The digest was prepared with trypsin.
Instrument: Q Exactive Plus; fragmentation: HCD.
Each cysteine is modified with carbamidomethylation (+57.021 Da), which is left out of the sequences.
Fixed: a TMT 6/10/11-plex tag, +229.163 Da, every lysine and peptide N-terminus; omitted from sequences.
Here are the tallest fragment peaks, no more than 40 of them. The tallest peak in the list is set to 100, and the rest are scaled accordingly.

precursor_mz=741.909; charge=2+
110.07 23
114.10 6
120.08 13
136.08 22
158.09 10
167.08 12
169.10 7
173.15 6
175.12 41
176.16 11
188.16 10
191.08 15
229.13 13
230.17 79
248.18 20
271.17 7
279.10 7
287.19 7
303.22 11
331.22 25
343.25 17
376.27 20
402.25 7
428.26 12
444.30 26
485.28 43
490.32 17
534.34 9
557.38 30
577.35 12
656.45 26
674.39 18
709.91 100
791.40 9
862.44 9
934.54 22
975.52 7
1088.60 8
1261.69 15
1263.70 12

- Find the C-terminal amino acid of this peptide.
  Arginine, symbol R.

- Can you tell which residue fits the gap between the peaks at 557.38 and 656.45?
  The observed gap, 99.07, agrees with the residue mass of valine (V), 99.07.

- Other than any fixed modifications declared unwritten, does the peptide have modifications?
  Yes. To report: oxidation on M7.

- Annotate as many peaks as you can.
  175.12 -> y1 +R; 402.25 -> y3 +NL; 331.22 -> b1 +T; 444.30 -> b2 +L; 557.38 -> b3 +L; 656.45 -> b4 +V; 934.54 -> b6 +YD; 158.09 -> y1-NH3; 271.17 -> y2-NH3; 485.28 -> y4-CH4SO; 862.44 -> y7-CH4SO; 975.52 -> y8-CH4SO; 1088.60 -> y9-CH4SO; 303.22 -> a1; 709.91 -> parent-CH4SO++; 136.08 -> imm Y; 230.17 -> whole tag

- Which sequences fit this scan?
  TLLVYDM[+15.9949]NLR
Confidence: 99%
Other contenders: none close

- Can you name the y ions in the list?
  y1 and y3.

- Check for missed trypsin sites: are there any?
  No, none.

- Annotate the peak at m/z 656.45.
  m/z 656.45 is identified as b4, representing the first 4 residues (TLLV), charge 1+.